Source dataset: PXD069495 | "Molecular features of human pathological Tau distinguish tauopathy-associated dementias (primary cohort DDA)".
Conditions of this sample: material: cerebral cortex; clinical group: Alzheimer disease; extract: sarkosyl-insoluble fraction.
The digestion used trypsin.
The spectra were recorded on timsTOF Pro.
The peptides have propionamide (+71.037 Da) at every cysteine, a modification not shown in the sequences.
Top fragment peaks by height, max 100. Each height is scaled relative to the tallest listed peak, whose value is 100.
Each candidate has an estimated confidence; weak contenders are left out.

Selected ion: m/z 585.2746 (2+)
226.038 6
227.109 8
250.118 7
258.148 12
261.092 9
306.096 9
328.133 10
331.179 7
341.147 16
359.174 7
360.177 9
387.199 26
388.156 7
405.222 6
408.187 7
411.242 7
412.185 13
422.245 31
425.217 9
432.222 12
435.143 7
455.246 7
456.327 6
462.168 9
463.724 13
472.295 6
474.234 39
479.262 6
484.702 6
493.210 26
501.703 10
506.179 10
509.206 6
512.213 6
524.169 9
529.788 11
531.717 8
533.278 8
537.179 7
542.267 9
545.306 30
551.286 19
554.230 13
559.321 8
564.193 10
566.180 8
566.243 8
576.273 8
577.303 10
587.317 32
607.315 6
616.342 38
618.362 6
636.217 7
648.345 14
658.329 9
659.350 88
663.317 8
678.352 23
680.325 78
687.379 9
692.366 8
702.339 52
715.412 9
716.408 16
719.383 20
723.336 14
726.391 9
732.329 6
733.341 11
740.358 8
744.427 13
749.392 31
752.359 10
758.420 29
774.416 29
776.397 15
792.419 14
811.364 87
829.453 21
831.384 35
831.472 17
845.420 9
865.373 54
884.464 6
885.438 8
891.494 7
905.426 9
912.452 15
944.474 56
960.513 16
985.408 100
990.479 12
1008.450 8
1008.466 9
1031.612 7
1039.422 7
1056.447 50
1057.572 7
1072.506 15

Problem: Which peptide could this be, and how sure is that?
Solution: LACMEEFQK
Estimated confidence: 0.99

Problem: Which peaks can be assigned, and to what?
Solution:
y2-NH3+: 258.148
a3+: 331.179
b3+: 359.174
y3+: 422.245
y7++: 493.210
y4+: 551.286
y5+: 680.325
y6+: 811.364
y7+: 985.408
y8-NH3+: 1039.422
y8+: 1056.447

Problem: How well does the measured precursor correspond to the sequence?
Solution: Error in ppm: +7.7 (calculated m/z 585.2701).

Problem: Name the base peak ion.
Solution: The peak at m/z 985.408 is y7+: the last 7 residues (CMEEFQK), charge 1+.

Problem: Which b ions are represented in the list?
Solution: b3.

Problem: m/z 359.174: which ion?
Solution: At m/z 359.174: b3+, corresponding to the first 3 residues (LAC), charge 1+.